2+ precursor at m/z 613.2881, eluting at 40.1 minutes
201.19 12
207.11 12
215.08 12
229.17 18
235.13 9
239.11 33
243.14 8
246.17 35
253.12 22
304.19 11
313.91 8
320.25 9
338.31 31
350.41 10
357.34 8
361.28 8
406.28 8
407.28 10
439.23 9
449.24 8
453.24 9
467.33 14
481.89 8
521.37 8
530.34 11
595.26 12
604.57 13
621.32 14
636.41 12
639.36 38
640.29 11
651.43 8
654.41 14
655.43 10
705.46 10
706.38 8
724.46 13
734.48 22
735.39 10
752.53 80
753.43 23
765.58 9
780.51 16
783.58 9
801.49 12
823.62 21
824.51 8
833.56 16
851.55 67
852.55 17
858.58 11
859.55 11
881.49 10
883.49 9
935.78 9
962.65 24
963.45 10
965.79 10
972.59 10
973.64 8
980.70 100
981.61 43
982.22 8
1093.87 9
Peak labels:
* 246.17 = y2
* 201.19 = b2
* 338.31 = b3
* 467.33 = b4
* 639.36 = b6
* 752.53 = b7
* 851.55 = b8
* 980.70 = b9
* 357.34 = y3-H2O
* 320.25 = b3-H2O
* 449.24 = b4-H2O
* 621.32 = b6-H2O
* 734.48 = b7-H2O
* 833.56 = b8-H2O
* 962.65 = b9-H2O
* 604.57 = precursor-H2O(2+)
* 640.29 = b6 13C
* 735.39 = b7-H2O 13C
* 753.43 = b7 13C
* 852.55 = b8 13C
* 963.45 = b9-H2O 13C
* 981.61 = b9 13C
Rank 1: EAHEGDLVELN
Posterior probability: 99%
PTMs: none; Error: -0.5 ppm; Backbone bonds with an ion: 7 of 10; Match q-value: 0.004

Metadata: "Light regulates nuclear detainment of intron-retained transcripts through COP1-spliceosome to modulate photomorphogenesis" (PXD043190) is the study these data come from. This one is from Arabidopsis thaliana. Experimental condition: genotype: DCS4 overexpression (Flag tag); treatment: immunoprecipitation bait DCS4 (Flag tag). Proteins were cut into peptides with trypsin. Instrument: Orbitrap Fusion; fragmentation: HCD. Fragment tolerance: 0.5 m/z.